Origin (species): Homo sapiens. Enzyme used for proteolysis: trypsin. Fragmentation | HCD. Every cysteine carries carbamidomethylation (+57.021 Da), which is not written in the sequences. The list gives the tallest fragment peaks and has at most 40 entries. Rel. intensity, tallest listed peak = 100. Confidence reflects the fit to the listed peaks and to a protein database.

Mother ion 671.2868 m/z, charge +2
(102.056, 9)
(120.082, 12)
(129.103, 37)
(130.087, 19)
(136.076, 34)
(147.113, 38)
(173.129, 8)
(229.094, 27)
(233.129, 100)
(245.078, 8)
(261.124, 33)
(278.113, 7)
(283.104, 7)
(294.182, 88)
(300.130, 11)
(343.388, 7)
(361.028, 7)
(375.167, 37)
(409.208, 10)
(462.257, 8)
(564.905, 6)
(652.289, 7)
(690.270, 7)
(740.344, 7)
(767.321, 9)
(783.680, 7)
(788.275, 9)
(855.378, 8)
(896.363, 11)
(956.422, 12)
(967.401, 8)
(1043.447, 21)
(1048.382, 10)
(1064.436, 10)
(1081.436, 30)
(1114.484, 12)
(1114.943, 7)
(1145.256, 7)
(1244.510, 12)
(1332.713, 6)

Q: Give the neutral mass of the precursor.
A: 1340.559 Da, found by subtracting 1.00728 from the m/z and multiplying the difference by 2.

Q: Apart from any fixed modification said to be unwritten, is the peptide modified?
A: Yes. Modification entry: deamidation on N9.

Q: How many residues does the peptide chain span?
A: The peptide has 11 residues.

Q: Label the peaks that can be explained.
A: E immonium (102.056), F immonium (120.082), y1-H2O (129.103), y1-NH3 (130.087), Y immonium (136.076), y1 (147.113), a2 (233.129), int. ED (245.078), b2 (261.124), int. YN (278.113), y2 (294.182), b3 (375.167), y3 (409.208), y5 (652.289), b6 (690.270), y6 (767.321), y7 (896.363), y8 (967.401), b9 (1048.382), y9 (1081.436), y10 (1244.510)

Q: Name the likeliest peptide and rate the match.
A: PYNAEDNEN(+0.98)FK, very high, 98%

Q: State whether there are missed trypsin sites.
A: No missed cleavages.

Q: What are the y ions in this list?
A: y1, y2, y3, y5, y6, y7, y8, y9 and y10.

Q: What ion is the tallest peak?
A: The peak at m/z 233.129 is a2: the first 2 residues (PY), charge 1+, minus CO.